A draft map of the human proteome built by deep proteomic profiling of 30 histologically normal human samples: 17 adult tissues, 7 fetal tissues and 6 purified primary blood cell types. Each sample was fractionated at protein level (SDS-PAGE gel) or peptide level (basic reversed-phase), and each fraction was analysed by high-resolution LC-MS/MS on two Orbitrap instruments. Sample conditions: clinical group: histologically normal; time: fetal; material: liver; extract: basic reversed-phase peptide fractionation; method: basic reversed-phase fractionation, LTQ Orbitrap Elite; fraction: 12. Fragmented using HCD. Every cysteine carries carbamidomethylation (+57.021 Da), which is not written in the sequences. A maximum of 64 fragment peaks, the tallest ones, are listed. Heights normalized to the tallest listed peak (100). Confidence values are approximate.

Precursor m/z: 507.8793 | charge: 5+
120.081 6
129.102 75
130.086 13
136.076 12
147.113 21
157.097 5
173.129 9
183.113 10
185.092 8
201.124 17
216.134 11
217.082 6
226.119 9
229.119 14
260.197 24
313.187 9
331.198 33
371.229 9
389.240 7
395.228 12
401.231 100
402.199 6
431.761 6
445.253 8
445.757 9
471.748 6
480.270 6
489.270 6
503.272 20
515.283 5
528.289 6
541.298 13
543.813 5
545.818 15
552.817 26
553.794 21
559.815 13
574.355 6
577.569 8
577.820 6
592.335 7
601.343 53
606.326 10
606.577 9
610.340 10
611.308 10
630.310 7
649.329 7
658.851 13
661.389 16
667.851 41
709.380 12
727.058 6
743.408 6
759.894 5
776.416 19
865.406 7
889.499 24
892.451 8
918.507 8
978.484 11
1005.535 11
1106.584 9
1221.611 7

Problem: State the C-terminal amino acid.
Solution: Lysine, symbol K.

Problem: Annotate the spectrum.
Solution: 147.113 = y1 +K; 260.197 = y2 +L; 389.240 = y3 +E; 574.355 = y5 +GK; 661.389 = y6 +S; 331.198 = y6^2; 776.416 = y7 +D; 889.499 = y8 +L; 445.253 = y8^2; 552.817 = y10^2 +SK; 601.343 = y11^2 +P; 401.231 = y11^3; 658.851 = y12^2 +D; 709.380 = y13^2 +T; 727.058 = y19^3; 229.119 = b2 +LD; 918.507 = b7; 1005.535 = b8 +S; 503.272 = b8^2; 559.815 = b9^2 +L; 610.340 = b10^2 +T; 667.851 = b11^2 +D; 759.894 = b13^2 +PS; 129.102 = y1-18; 130.086 = y1-17; 371.229 = y3-18; 543.813 = y10-18^2; 592.335 = y11-18^2; 201.124 = a2; 157.097 = internal PS-28; 185.092 = internal PS; 216.134 = internal SK; 217.082 = internal ES; 313.187 = internal PSK; 402.199 = internal SGKE; 541.298 = internal PSKLD; 136.076 = Y immonium

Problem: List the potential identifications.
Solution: LDKIRYESLTDPSKLDSGKELK
Certainty: firm, 99%

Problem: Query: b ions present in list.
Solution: b2, b7, b8, b9, b10, b11 and b13.

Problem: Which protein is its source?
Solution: Heat shock protein HSP 90-beta (HSP90AB1, P08238), residues 51 to 72 (other genes whose proteins hold it: 2).

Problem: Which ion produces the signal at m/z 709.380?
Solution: The signal at m/z 709.380 corresponds to y13^2, namely the last 13 residues (TDPSKLDSGKELK), charge 2+.